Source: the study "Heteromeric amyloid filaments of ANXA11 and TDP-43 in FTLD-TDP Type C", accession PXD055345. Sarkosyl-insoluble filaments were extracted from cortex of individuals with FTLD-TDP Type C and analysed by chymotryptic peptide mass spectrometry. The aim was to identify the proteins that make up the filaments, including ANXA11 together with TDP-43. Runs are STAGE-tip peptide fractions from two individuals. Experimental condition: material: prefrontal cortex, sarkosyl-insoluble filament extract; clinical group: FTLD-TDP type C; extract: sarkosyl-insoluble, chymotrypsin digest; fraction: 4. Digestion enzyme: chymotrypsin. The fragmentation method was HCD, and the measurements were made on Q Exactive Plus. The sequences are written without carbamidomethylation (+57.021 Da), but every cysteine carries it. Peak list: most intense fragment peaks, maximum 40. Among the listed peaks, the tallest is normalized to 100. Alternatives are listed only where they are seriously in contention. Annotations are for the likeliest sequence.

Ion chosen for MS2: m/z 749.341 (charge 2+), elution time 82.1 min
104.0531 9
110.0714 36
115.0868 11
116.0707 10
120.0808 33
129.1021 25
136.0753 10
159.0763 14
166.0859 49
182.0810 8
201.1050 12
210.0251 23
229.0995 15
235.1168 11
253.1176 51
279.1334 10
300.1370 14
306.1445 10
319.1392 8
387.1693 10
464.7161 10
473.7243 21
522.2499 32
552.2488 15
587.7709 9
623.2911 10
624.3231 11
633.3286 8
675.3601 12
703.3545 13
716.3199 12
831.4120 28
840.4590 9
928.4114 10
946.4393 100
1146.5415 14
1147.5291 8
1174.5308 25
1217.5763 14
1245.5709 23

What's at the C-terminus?
That is phenylalanine (F).

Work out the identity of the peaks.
{"104.0531": "immonium M", "120.0808": "immonium F", "159.0763": "internal-AS", "166.0859": "y1", "201.1050": "internal-PM-CO", "229.0995": "internal-PM", "253.1176": "y2", "300.1370": "internal-PMA", "306.1445": "y3-H2O", "387.1693": "internal-PMAS", "464.7161": "b8-H2O++", "473.7243": "b8++", "522.2499": "b9++", "552.2488": "y5", "587.7709": "b10++", "623.2911": "b11++", "675.3601": "a6", "703.3545": "b6", "831.4120": "b7", "946.4393": "b8", "1146.5415": "a10", "1174.5308": "b10", "1217.5763": "a11", "1245.5709": "b11"}

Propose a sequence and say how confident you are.
SLRSCVQDPMASF
Est. probability: 99%

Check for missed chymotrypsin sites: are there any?
Number missed: 1, directly after L2.

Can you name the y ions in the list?
y1, y2 and y5.

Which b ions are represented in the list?
b6, b7, b8, b9, b10 and b11.